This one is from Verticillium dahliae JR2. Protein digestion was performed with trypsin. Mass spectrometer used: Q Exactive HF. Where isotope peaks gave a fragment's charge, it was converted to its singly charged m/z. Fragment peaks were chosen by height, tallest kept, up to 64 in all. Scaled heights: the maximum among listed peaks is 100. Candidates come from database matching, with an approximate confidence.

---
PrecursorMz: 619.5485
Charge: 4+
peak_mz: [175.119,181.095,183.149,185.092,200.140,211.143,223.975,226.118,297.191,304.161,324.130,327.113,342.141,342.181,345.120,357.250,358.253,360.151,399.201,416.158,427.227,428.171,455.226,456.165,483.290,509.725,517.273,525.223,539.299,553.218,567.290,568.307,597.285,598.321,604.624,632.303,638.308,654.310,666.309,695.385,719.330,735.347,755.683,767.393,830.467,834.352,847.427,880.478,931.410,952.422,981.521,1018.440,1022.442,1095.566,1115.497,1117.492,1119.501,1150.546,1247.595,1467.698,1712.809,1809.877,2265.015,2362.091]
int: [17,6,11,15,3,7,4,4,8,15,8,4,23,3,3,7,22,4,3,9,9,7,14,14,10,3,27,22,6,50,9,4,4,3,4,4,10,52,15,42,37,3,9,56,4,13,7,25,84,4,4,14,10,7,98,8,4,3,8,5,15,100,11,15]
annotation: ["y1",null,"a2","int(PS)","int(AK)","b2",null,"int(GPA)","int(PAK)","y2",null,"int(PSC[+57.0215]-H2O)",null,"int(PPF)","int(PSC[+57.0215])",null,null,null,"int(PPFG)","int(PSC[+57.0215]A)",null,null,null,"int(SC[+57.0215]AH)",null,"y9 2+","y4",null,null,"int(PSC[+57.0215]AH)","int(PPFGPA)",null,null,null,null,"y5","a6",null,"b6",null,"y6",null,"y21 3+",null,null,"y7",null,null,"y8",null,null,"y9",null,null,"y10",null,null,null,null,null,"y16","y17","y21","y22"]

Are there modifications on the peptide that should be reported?
Yes, the following: carbamidomethylation on C4.

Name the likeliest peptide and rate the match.
LPSC[+57.0215]AHPPFGPAKPSPDSDVNER [99%]

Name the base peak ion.
m/z 1809.877 represents y17, namely the last 17 residues (PPFGPAKPSPDSDVNER), charge 1+.

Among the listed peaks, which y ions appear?
y1, y2, y4, y5, y6, y7, y8, y9, y10, y16, y17, y21 and y22.

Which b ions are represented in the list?
b2 and b6.

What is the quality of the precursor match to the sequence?
Using the theoretical m/z of 619.5485, one obtains an error of 0.0 ppm.